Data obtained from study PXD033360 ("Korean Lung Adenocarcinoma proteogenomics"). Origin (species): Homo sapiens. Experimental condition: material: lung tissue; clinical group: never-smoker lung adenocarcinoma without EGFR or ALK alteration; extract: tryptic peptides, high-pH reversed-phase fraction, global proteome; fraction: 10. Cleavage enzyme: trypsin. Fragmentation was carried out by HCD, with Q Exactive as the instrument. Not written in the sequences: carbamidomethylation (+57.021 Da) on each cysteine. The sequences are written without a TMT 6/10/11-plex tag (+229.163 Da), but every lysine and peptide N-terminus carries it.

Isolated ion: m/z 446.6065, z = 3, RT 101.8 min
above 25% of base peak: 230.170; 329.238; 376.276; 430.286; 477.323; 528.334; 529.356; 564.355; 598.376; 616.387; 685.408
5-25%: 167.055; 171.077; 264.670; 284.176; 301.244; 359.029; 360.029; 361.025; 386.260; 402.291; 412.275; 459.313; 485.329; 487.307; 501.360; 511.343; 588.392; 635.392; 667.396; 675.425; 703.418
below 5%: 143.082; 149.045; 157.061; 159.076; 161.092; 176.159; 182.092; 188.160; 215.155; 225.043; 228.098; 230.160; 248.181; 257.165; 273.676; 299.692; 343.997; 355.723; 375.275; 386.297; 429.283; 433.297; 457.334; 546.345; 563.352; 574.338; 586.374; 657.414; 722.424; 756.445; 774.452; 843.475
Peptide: VTVSSASTK - 0.99
Modifications: only the fixed ones
Molecular formula: C52[13C]8H106N12[15N]2O19
Share of listed intensity explained: 74%
Cleavages seen: 8 of 8
Protein's organism: Homo sapiens
Specificity: one end was not made by the enzyme
Explained peaks:
ion	m/z
b(2)	430.286
y(1)	376.276
y(3)	564.355
y(2)	477.323
cleaved tag	230.170
b(5)-18	685.408
b(4)-18	598.376
b(3)	529.356
b(4)	616.387
b(1)	329.238
b(5)	703.418
b(2)-18	412.275
a(3)	501.360
a(1)	301.244
a(5)	675.425
b(3)-18	511.343
y(4)	635.392
a(2)	402.291
a(4)	588.392
y(2)-18	459.313
b(6)	774.452
internal-SA	159.076
y(3)-18	546.345
b(7)-18	843.475
y(5)	722.424
y(3)-18^2+	273.676
y(2)-18^2+	230.160
b(6)-18	756.445